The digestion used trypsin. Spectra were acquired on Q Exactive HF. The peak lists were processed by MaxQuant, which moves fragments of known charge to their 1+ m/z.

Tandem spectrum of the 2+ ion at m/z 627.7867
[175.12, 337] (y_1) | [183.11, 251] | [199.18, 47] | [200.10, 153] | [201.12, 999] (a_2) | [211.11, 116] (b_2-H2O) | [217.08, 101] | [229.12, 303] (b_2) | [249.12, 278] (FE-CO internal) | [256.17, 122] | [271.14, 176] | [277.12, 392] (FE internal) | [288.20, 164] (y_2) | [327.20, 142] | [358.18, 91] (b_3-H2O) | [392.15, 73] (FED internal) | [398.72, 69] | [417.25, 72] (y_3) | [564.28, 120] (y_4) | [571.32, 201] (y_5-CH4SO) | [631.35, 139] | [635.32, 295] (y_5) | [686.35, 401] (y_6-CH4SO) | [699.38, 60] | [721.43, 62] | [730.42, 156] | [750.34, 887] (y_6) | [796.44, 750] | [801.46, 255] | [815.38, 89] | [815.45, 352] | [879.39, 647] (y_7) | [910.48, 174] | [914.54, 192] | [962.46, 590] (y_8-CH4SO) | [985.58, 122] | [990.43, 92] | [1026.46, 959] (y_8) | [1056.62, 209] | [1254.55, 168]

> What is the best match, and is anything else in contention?
EVFEDAM[Oxidation]EIR - almost certain

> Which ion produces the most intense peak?
The annotation at m/z 201.12 is a_2, which stands for the first 2 residues (EV), charge 1+, minus CO.

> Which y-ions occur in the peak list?
y1, y2, y3, y4, y5, y6, y7 and y8.